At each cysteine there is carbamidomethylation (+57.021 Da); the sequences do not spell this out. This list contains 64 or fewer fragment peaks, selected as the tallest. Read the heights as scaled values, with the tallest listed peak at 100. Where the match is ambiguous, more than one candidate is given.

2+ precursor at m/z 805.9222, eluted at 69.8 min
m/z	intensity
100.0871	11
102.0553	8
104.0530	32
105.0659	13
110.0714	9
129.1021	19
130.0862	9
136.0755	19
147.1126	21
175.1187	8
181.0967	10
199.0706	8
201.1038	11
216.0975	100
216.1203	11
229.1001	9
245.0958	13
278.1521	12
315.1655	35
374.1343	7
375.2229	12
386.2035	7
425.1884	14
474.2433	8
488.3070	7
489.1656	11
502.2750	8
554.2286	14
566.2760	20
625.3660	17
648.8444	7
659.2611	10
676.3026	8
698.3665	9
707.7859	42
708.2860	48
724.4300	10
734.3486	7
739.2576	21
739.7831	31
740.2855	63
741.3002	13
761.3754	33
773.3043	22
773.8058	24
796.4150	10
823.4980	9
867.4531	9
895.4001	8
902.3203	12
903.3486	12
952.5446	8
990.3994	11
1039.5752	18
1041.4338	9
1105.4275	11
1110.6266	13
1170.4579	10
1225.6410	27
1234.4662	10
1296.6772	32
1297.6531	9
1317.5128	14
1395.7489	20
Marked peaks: 102.06 [Imm-E], 110.07 [Imm-H], 129.10 [y1-H2O], 130.09 [y1-NH3], 147.11 [y1], 199.07 [b2-NH3], 216.10 [b2], 315.17 [b3], 375.22 [y3], 386.20 [b4], 488.31 [y4], 625.37 [y5], 648.84 [y12++], 724.43 [y6], 823.50 [y7], 952.54 [y8], 1039.58 [y9], 1225.64 [y11], 1296.68 [y12], 1395.75 [y13]
ID: SQVADASEVVHIVEK
Probability correct: 99%
Could also be: none found
PTMs: none; Calculated mass: 1609.8312 Da; Precursor mass error: -0.8 ppm; Bonds covered: 11 of 14

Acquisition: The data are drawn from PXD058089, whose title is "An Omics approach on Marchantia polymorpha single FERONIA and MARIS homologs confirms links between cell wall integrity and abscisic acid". Sample source (organism): Marchantia polymorpha. Conditions of this sample: run type: fraction series; material: thallus with rhizoids; pooled conditions: Tak-1, Tak-2, Mpfer-1, Mpmri-1; extract: strong cation exchange fractionation; fraction: SCX fraction 7. Peptides were generated by digestion with trypsin. Mass spectrometer: Q Exactive Plus. Fragmentation method: HCD.